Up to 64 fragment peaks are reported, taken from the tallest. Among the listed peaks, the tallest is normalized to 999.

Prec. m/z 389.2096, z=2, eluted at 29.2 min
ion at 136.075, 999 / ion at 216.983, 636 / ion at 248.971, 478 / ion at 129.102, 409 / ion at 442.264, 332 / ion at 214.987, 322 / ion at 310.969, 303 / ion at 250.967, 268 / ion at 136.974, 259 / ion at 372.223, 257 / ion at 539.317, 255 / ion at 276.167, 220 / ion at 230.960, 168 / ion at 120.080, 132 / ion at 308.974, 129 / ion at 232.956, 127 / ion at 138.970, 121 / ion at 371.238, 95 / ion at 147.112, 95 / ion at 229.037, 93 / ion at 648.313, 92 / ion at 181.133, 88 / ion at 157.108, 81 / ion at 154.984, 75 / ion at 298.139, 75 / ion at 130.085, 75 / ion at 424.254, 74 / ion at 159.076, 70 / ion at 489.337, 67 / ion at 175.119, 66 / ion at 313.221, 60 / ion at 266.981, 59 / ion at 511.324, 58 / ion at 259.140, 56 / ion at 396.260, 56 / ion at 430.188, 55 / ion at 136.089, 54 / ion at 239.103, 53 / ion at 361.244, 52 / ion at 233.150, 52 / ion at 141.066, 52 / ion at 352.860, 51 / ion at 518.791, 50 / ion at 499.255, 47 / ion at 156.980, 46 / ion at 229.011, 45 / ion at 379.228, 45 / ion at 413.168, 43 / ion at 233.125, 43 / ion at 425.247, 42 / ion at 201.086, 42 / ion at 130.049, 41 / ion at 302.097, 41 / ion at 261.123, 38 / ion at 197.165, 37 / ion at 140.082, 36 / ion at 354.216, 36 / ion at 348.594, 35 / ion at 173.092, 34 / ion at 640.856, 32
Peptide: KLAEPYG [0.60] / anything else [0.40]
Assignments: 136.075 immonium Y | 442.264 b4 | 539.317 b5 | 298.139 int(AEP) | 424.254 b4-H2O | 313.221 b3 | 511.324 a5 | 239.103 y2 | 425.247 b4-NH3

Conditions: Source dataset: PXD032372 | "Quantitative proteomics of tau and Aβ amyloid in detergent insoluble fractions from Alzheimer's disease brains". The biological source of the sample is Homo sapiens. Sample details: material: frontal cortex; clinical group: Alzheimer's disease. Enzyme used for proteolysis: Lys-N. Setup: Orbitrap Eclipse, HCD.